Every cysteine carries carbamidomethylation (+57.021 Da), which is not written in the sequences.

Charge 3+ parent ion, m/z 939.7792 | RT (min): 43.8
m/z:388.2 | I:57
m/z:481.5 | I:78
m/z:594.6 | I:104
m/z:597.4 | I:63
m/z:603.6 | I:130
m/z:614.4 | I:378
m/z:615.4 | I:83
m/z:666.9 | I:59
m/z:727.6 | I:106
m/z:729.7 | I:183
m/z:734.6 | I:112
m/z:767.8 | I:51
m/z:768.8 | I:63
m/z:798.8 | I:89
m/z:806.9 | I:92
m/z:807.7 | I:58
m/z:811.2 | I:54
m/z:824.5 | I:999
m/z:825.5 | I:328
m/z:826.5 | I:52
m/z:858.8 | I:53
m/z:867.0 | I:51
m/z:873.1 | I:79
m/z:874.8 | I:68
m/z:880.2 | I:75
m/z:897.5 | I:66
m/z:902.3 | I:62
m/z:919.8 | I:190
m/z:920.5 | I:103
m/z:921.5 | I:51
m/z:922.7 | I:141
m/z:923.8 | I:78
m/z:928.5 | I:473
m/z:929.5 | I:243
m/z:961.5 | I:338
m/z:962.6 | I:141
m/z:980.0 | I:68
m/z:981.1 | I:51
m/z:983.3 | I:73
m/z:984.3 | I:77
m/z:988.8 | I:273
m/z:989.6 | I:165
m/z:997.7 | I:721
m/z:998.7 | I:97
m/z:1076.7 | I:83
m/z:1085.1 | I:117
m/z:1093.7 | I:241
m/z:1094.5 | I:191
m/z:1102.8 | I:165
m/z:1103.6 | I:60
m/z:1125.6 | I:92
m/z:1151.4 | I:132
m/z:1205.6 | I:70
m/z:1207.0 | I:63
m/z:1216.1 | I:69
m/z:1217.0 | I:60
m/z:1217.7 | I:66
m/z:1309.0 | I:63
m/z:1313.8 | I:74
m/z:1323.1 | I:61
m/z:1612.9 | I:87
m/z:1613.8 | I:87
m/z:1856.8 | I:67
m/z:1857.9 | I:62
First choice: NSWEDFTGRKEFDEDHPLPVVGSR
Probability correct: 0.99
Calculated monoisotopic mass: 2816.3154 Da; Error: +0.1 ppm; Matched intensity: 62%; Bonds covered: 9 of 23; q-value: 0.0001; Protein: Large ribosomal subunit protein uL15/eL18 domain-containing protein (Tb05.6E7.1030, Q57U68); Species: Trypanosoma brucei; Precursor neutral mass: 2816.316 Da
Peak labels:
388.2  b_3
481.5  y_9++
597.4  y_6-NH3
603.6  y_11++
614.4  y_6
615.4  y_6 isotope
727.6  y_7
734.6  y_13++
798.8  y_14++
806.9  b_13++
824.5  y_8
825.5  y_8 isotope
928.5  b_15++
961.5  y_9
962.6  y_9 isotope
988.8  b_16-H2O++ or b_16-NH3++
997.7  b_16++
1076.7  y_10
1093.7  y_19++ or b_18-H2O++
1102.8  b_18++
1151.4  y_20++ or b_19++
1205.6  y_11
1612.9  b_13
1613.8  b_13 isotope
1856.8  b_15
1857.9  b_15 isotope

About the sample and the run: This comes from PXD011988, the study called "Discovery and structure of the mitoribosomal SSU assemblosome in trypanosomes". Sample from Trypanosoma brucei brucei TREU927. Sample details: strain: TREU927; material: affinity-purified mitoribosomal small subunit assembly intermediate. The protein sample was treated with trypsin for digestion. Spectra from LTQ Orbitrap Elite. Fragment tolerance: 0.5 m/z.